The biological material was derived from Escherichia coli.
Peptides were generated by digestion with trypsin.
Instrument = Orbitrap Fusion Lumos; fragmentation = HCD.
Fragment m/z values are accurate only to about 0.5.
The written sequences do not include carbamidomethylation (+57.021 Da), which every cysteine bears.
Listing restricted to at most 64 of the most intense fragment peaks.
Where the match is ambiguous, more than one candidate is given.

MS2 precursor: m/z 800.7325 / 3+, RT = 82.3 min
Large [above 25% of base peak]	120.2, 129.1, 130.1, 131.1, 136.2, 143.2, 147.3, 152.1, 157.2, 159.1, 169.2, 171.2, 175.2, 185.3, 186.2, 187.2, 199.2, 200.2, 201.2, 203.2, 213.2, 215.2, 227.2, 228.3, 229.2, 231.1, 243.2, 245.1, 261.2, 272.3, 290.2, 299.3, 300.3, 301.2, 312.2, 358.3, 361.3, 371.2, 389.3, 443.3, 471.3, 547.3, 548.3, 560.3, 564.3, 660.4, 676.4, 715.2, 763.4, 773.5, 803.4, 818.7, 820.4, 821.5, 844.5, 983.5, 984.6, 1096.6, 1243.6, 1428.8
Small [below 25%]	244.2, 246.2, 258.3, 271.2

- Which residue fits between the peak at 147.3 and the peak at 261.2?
  Delta = 113.9; match: asparagine (N) (residue mass 114.0).

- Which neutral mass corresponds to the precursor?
  It is 2399.176 Da, since (m/z − 1.00728) × 3 gives that value.

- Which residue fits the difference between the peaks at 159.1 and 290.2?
  The gap equals 131.1 and corresponds to methionine (M), which has a residue mass of 131.0.

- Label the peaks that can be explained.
  * 147.3 = y1+ +K
* 261.2 = y2+ +N
* 548.3 = y5+ +GDD
* 676.4 = y6+ +K
* 763.4 = y7+ +S
* 820.4 = y8+ +G
* 983.5 = y9+ +Y
* 1096.6 = y10+ +L
* 1243.6 = y11+ +F
* 1428.8 = y13+ +GQ
* 715.2 = y13++
* 159.1 = b2+ +SA
* 290.2 = b3+ +M
* 389.3 = b4+ +V
* 129.1 = y1-H2O+
* 243.2 = y2-H2O+
* 371.2 = b4-H2O+
* 131.1 = a2+
* 361.3 = a4+
* 120.2 = imm(F)
* 136.2 = imm(Y)
* 821.5 = y8+ M+1
* 984.6 = y9+ M+1

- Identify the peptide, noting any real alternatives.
  - SAMVLEDLIGQFLYGSKGDDNK [99%]

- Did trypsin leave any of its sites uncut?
  1, after K17.